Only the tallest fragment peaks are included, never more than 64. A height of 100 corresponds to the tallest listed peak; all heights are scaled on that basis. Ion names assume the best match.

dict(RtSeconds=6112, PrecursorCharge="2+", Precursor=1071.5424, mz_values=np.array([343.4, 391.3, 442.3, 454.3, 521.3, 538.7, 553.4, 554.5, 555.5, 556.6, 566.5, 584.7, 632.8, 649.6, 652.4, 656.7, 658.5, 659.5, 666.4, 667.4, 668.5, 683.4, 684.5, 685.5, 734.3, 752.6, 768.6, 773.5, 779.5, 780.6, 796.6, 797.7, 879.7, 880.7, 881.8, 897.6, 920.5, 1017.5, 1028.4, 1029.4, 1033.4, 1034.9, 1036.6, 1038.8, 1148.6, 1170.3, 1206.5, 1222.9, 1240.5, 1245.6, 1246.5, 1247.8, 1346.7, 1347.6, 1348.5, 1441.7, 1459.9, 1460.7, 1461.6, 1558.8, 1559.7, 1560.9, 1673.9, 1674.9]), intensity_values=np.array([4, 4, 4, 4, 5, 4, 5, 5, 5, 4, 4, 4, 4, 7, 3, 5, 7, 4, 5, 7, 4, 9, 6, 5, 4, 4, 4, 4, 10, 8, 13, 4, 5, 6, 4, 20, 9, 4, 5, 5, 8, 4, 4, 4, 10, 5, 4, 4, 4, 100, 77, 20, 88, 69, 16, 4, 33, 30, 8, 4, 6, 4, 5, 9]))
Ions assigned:
m/z 658.5: y5
m/z 773.5: y6 +D
m/z 920.5: y7 +F
m/z 1033.4: y8 +L
m/z 1148.6: y9 +D
m/z 1245.6: y10 +P
m/z 1346.7: y11 +T
m/z 1459.9: y12 +I
m/z 1558.8: y13 +V
m/z 1673.9: y14 +D
m/z 683.4: b6
m/z 796.6: b7 +I
m/z 897.6: b8 +T
m/z 1222.9: b11 +PDL
m/z 1441.7: y12-H2O
m/z 666.4: b6-NH3
m/z 779.5: b7-NH3
m/z 879.7: b8-H2O
m/z 880.7: b8-NH3
m/z 768.6: a7
m/z 797.7: b7 iso1
m/z 881.8: b8-NH3 iso1
m/z 1246.5: y10 iso1
m/z 1347.6: y11 iso1
m/z 1460.7: y12 iso1
Assignment: LQNLDVITPDLFDNAYYK
Match probability: 99%
Not ruled out: none in contention
Modified residues: none | Elemental formula: C99H148N22O31 | Monoisotopic mass: 2141.0681 Da | Precursor error: +1.0 ppm | Explained intensity: 71% | Bonds covered: 10 of 17 | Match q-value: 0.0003 | Neutral mass: 2141.070 Da | Order not fixed by the main ion series: L1-L4, N14-K18

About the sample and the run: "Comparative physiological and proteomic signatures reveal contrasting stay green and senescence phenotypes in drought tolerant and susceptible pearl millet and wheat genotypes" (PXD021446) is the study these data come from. Organisms in this study: Triticum aestivum and [Pennisetum] glaucum subsp. monodii. Comparative physiological and proteomic study of drought stress responses in drought-tolerant and susceptible genotypes of pearl millet (843-22B, ICTP8203) and wheat (White Fife, TRI 5630). Roots, leaves and seeds were collected from well-watered control and drought-stressed plants with four biological replicates per condition to define stay-green and senescence proteome signatures. Sample details: extract: total protein, SDS-PAGE pre-fractionated, in-gel tryptic digest. Digestion of the proteins employed trypsin. Instrument = LTQ Orbitrap Elite; fragmentation = CID. Fragment m/z values are accurate only to about 0.5.